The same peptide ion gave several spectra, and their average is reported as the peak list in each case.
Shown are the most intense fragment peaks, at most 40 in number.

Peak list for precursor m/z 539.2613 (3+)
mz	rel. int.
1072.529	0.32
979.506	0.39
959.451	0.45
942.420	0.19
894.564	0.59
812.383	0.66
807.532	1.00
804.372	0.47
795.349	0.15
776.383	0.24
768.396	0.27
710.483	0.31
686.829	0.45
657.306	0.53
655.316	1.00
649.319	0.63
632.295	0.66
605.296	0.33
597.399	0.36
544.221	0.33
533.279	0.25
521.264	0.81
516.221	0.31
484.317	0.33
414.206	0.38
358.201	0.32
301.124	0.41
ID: GWYHLFYQYNPK
Confidence in the match: 0.99
Other possibilities: none
Modifications: none
Explained intensity: 63%
Backbone bonds with an ion: 8 of 11
From protein: Beta-fructofuranosidase, cell wall isozyme (P49174)
Species: Zea mays
Order not fixed by the main ion series: G1-W2, N10-K12
Fragment annotation: 358.201: y3, 521.264: y4, 649.319: y5, 812.383: y6, 959.451: y7, 1072.529: y8, 605.296: y9++, 686.829: y10++, 544.221: b4, 657.306: b5, 804.372: b6, 632.295: y5-NH3, 795.349: y6-NH3, 942.420: y7-NH3, 516.221: a4, 776.383: a6, 301.124: int(YH), 414.206: int(YHL)

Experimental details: Sample organism: Zea mays. The experiment used CID for fragmentation.